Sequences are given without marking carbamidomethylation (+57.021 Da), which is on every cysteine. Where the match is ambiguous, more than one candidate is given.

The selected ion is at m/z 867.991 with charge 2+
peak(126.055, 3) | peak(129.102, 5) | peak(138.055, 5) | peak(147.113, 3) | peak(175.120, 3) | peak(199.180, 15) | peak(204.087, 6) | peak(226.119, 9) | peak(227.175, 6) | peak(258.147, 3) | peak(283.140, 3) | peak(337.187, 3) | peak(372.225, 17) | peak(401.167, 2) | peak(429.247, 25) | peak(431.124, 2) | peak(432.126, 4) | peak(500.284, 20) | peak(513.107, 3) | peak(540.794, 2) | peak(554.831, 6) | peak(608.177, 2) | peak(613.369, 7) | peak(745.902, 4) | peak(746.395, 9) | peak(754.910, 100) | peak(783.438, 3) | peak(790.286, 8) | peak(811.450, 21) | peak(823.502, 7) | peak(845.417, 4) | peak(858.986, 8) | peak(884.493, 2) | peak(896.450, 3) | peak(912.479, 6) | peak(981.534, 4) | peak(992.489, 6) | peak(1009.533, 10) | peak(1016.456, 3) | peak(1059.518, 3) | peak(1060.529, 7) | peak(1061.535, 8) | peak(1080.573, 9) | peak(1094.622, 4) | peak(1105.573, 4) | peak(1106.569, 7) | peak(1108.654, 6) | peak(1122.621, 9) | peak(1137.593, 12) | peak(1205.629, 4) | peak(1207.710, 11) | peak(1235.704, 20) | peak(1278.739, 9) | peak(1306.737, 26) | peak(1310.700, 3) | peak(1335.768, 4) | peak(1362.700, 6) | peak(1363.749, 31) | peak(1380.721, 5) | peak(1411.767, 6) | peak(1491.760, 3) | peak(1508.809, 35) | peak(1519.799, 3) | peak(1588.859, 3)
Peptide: ILPTSDREPLIAGPQK (almost certain)
Intensity explained: 78% | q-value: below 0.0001 | Species: Toxoplasma gondii | Order not fixed by the main ion series: S5-D6, P14-Q15
Labelled peaks: 147.11 = y1+, 372.23 = y3+, 429.25 = y4+, 500.28 = y5+, 613.37 = y6+, 823.50 = y8+, 1108.65 = y10+, 554.83 = y10++, 1310.70 = y12+, 1411.77 = y13+, 1508.81 = y14+, 754.91 = y14++, 811.45 = y15++, 227.18 = b2+, 783.44 = b7+, 912.48 = b8+, 1009.53 = b9+, 1122.62 = b10+, 1235.70 = b11+, 1306.74 = b12+, 1363.75 = b13+, 1588.86 = b15+, 129.10 = y1-H2O+, 258.15 = y2-NH3+, 745.90 = y14-H2O++, 746.40 = y14-NH3++, 199.18 = a2+, 981.53 = a9+, 1094.62 = a10+, 1207.71 = a11+, 1278.74 = a12+, 1335.77 = a13+, 858.99 = parent-H2O++, 226.12 = internal PQ, 283.14 = internal GPQ, 401.17 = internal PTSD

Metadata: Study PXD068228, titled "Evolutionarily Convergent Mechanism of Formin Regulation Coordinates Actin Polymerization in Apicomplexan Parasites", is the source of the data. Sample from Toxoplasma gondii ME49. Conditions of this sample: strain: ME49; extract: in-gel tryptic digest. Digestion: trypsin. For these measurements the instrument was Orbitrap Eclipse.